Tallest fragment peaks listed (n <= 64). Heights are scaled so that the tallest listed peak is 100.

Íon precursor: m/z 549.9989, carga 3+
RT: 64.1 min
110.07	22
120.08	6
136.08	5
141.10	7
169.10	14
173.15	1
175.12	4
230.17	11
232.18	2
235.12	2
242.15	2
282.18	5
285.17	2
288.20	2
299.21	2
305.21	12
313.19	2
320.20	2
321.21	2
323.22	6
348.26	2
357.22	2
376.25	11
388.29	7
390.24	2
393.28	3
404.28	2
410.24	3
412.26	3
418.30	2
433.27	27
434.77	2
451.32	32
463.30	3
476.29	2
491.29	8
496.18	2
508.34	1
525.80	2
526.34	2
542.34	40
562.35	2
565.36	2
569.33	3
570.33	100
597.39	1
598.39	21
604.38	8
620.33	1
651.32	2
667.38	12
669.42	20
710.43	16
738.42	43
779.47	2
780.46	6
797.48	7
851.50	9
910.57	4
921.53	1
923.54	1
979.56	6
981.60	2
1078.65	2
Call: (+304.21)-AGHPALQAFK(+304.21) 99%
Modifications: a TMTpro tag on the N-terminus and a TMTpro tag on K10
Formula: C64[13C]14H124N16[15N]4O18
Mass error: -0.3 ppm
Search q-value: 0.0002
Protein: Villin-like protein (Vill, Q91YD6)
Taxon: Mus musculus
Measured neutral mass: 1646.975 Da
Ions assigned:
110.07	22 immonium H
120.08	6 immonium F
136.08	5 ?
141.10	7 internal PA-CO
169.10	14 internal PA
173.15	1 ?
175.12	4 ?
230.17	11 ?
232.18	2 ?
235.12	2 internal HP
242.15	2 internal LQ
282.18	5 internal PAL
285.17	2 ?
288.20	2 ?
299.21	2 ?
305.21	12 cleaved tag
313.19	2 internal ALQ
320.20	2 ?
321.21	2 ?
323.22	6 ?
348.26	2 a1+
357.22	2 ?
376.25	11 b1+
388.29	7 ?
390.24	2 ?
393.28	3 ?
404.28	2 ?
410.24	3 internal PALQ
412.26	3 ?
418.30	2 ?
433.27	27 b2+
434.77	2 ?
451.32	32 y1+
463.30	3 ?
476.29	2 ?
491.29	8 ?
496.18	2 ?
508.34	1 ?
525.80	2 b8++
526.34	2 ?
542.34	40 a3+
562.35	2 ?
565.36	2 ?
569.33	3 ?
570.33	100 b3+
597.39	1 ?
598.39	21 y2+
604.38	8 ?
620.33	1 ?
651.32	2 ?
667.38	12 b4+
669.42	20 y3+
710.43	16 a5+
738.42	43 b5+
779.47	2 y4-H2O+
780.46	6 y4-NH3+
797.48	7 y4+
851.50	9 b6+
910.57	4 y5+
921.53	1 ?
923.54	1 ?
979.56	6 b7+
981.60	2 y6+
1078.65	2 y7+

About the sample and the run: Organism: Mus musculus. Proteins were subjected to digestion with trypsin. Run on Orbitrap Fusion Lumos.